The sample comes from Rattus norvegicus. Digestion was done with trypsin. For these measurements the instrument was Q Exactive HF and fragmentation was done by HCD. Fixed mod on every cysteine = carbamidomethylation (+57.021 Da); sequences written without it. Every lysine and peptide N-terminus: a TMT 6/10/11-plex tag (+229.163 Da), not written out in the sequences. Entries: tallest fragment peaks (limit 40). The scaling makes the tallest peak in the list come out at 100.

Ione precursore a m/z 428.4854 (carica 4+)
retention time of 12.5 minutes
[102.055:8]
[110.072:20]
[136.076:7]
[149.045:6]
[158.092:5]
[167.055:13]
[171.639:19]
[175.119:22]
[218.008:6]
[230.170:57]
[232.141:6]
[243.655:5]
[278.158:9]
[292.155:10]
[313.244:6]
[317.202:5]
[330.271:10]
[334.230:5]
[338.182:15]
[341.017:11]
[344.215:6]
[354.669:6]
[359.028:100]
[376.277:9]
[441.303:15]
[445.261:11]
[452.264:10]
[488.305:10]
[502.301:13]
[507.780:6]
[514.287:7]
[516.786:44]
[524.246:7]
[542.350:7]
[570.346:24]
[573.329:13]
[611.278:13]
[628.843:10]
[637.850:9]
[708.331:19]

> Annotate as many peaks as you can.
* 175.12 = y1
* 232.14 = y2
* 524.25 = y4
* 611.28 = y5
* 708.33 = y6
* 354.67 = y6++
* 317.20 = b1
* 445.26 = b2
* 502.30 = b5++
* 158.09 = y1-NH3
* 514.29 = b3-H2O
* 542.35 = internal KPS
* 102.06 = immonium E
* 136.08 = immonium Y
* 230.17 = cleaved tag

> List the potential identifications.
SQSNKPSYEGR
How sure: 0.99
Other possibilities: nothing close

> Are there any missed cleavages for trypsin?
None.

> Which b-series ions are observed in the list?
b1, b2 and b5.

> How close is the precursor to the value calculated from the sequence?
The m/z should be 428.4848 in theory, so the error is +1.3 ppm.

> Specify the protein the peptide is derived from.
Secretogranin-1 (Chgb, O35314), residues 285 to 295.